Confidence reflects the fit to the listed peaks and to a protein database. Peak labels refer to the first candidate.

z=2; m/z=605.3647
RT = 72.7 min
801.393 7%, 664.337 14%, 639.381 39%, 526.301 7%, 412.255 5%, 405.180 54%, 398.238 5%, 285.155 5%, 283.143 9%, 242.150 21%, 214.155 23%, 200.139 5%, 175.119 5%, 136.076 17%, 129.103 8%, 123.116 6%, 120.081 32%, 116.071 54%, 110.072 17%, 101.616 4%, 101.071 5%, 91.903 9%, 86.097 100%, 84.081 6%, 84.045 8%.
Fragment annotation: 116.07 y1 | 242.15 b2 | 412.26 b4 | 526.30 b5 | 639.38 b6 | 101.07 a1 | 214.16 a2 | 285.16 IGN internal | 398.24 LIGN internal | 86.10 imm. L/I
Proposed sequence: [+57.0215]-ALIGNILATGLP
Confidence: 40%

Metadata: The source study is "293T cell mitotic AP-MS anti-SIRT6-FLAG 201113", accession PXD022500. Sampled organism(s): Homo sapiens. The sample: strain: HEK293T; material: cells; treatment: paclitaxel (mitotic arrest); time: mitosis; medium: DMEM with 10% fetal bovine serum; extract: anti-FLAG immunoprecipitation, in-gel digest. Protease used: trypsin. Instrument: Q Exactive HF (fragmentation by HCD).